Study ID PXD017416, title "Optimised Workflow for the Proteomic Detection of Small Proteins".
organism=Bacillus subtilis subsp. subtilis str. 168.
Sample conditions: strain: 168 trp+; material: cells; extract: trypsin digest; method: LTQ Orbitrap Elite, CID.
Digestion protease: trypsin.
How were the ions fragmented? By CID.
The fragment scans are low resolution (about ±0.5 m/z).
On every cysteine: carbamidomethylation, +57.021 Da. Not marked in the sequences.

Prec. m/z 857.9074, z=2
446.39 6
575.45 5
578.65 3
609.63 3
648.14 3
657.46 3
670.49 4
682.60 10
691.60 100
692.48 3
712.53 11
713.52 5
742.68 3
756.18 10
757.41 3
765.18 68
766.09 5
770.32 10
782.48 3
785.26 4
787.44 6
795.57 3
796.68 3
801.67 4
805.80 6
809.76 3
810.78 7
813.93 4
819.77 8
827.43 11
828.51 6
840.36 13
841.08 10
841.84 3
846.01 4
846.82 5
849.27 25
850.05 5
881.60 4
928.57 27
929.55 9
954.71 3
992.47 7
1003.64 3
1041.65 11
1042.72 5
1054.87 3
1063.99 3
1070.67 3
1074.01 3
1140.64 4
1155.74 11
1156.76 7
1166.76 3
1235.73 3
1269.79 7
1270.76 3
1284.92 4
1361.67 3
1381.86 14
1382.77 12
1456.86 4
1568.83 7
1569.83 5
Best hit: GEFPENITDHEWLK (0.99)
Mods: none
Theoretical neutral mass: 1713.7999 Da
Precursor mass error: +0.2 ppm
Explained intensity: 72%
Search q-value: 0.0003
From protein: 5-amino-6-(5-phospho-D-ribitylamino)uracil phosphatase YcsE (ycsE, P42962)
Residues: 121-134
Taxon: Bacillus subtilis
Observed mass: 1713.800 Da
Order taken from the database: G1-E2, P4-E5, W12-L13
Explained peaks: 446.39 = y3; 575.45 = y4; 712.53 = y5; 827.43 = y6; 928.57 = y7; 1041.65 = y8; 1155.74 = y9; 1381.86 = y11; 691.60 = y11 2+; 765.18 = y12 2+; 787.44 = b7; 1003.64 = b9; 1140.64 = b10; 1269.79 = b11; 1568.83 = b13; 682.60 = y11-H2O 2+; 756.18 = y12-H2O 2+; 657.46 = b6-NH3; 770.32 = b7-NH3; 849.27 = precursor-H2O 2+; 713.52 = y5 isotope; 828.51 = y6 isotope; 929.55 = y7 isotope; 1042.72 = y8 isotope; 1156.76 = y9 isotope; 1270.76 = b11 isotope; 1382.77 = y11 isotope; 1569.83 = b13 isotope